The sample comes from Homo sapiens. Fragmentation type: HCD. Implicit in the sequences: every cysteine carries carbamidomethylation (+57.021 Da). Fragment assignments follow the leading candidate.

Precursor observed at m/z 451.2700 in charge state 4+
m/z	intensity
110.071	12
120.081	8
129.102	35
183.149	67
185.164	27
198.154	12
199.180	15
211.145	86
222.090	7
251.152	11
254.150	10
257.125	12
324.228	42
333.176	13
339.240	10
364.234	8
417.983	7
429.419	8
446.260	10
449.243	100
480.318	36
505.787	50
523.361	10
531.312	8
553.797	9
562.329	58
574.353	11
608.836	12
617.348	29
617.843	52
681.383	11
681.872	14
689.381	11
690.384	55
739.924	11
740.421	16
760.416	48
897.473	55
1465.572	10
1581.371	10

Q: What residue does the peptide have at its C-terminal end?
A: It is lysine (K).

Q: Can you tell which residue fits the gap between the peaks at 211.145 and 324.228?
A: Gap 113.083: leucine or isoleucine (L/I), residue mass 113.084.

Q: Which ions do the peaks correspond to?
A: y3 +GEK 333.18 | y4 +L 446.26 | y5 +K 574.35 | y6 +D 689.38 | y7 +A 760.42 | y8 +H 897.47 | y8++ 449.24 | y9++ +I 505.79 | y10++ +L 562.33 | y13++ +GAQ 690.38 | y14++ +V 739.92 | y15+++ +I 531.31 | b2 +PL 211.15 | b3 +I 324.23 | b5 +VG 480.32 | y1-H2O 129.10 | y11-H2O++ 617.35 | y11-NH3++ 617.84 | y13-H2O++ 681.38 | y13-NH3++ 681.87 | a2 183.15 | IH internal 251.15 | GAQ internal 257.13 | LIH internal 364.23 | imm. H 110.07 | y14++ M+1 740.42

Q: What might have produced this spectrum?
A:
1) PLIVGAQLIHADKLGEK | 99%

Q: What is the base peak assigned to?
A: The peak at m/z 449.243 is assigned to y8++, which represents the last 8 residues (HADKLGEK), charge 2+.

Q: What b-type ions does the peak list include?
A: b2, b3 and b5.

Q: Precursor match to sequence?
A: Calculated m/z: 451.2688; error: +2.6 ppm.

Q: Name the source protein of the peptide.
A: Heterochromatin protein 1-binding protein 3 (HP1BP3, Q5SSJ5), residues 17 to 33.